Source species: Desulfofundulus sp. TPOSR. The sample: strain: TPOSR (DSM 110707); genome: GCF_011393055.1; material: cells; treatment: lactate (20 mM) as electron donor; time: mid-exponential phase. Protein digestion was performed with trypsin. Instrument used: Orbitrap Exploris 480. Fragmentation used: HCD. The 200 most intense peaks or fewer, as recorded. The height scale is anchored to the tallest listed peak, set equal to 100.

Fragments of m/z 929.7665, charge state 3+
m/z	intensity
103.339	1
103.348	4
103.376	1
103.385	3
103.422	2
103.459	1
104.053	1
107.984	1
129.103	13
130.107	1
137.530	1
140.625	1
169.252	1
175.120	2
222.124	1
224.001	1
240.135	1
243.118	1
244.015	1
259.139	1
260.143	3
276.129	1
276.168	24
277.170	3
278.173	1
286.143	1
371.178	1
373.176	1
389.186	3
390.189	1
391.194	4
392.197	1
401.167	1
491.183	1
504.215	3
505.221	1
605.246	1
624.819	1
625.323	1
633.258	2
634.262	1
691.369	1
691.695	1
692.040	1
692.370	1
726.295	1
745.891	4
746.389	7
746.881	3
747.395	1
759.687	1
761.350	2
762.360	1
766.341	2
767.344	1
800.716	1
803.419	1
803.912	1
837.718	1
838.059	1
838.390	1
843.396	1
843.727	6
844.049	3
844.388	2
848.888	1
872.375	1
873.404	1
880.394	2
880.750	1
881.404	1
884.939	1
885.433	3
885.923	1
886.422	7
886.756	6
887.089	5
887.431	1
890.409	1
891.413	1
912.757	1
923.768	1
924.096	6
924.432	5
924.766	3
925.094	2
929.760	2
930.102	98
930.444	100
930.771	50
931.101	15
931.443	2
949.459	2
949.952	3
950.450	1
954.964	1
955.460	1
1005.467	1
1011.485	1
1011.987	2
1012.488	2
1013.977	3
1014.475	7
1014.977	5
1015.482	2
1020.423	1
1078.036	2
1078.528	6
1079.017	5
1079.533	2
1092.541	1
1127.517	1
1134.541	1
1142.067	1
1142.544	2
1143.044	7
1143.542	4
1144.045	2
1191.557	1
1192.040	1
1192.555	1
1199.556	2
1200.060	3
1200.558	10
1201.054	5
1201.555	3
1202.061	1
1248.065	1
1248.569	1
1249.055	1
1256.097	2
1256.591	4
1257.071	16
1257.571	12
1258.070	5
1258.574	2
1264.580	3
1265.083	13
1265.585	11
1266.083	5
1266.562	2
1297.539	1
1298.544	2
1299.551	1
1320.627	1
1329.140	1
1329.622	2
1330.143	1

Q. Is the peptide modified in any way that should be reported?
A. None.

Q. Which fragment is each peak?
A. y1 = 175.120, y2 = 276.168, y3 = 391.194, y6 = 766.341, y7 = 880.394, y9 = 1092.541, y10 2+ = 624.819, y12 2+ = 745.891, y14 2+ = 884.939, y15 2+ = 949.459, y16 2+ = 1013.977, y17 2+ = 1078.036, y18 2+ = 1142.544, y20 2+ = 1264.580, y20 3+ = 843.396, b2 = 260.143, b4 = 504.215, b5 = 633.258, b6 = 761.350, b7 = 890.409, b10 = 1297.539, b16 2+ = 1011.485, y2-NH3 = 259.139, y3-H2O = 373.176, y16-NH3 2+ = 1005.467, b2-NH3 = 243.118, b7-H2O = 872.375, b20-NH3 2+ = 1248.065, p-H2O 3+ = 923.768, p-NH3 3+ = 924.096, PYDD internal = 491.183, immonium M = 104.053, y2 isotope = 277.170, y2 2nd isotope = 278.173, y3 isotope = 392.197, b4 isotope = 505.221, b5 isotope = 634.262, b6 isotope = 762.360, y6 isotope = 767.344, y7 isotope = 881.404, b7 isotope = 891.413, p-NH3 3+ isotope = 924.432, p-NH3 3+ 2nd isotope = 924.766, p-NH3 3+ 3rd isotope = 925.094, y15 2+ isotope = 949.952, y15 2+ 2nd isotope = 950.450, b16 2+ isotope = 1011.987, b16 2+ 2nd isotope = 1012.488, y16 2+ isotope = 1014.475, y16 2+ 2nd isotope = 1014.977, y16 2+ 3rd isotope = 1015.482, b20-NH3 2+ isotope = 1248.569, b10 isotope = 1298.544, b10 2nd isotope = 1299.551

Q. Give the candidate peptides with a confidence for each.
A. MKDEEKEEYDLERLVNPYDDTR
ID confidence: 98%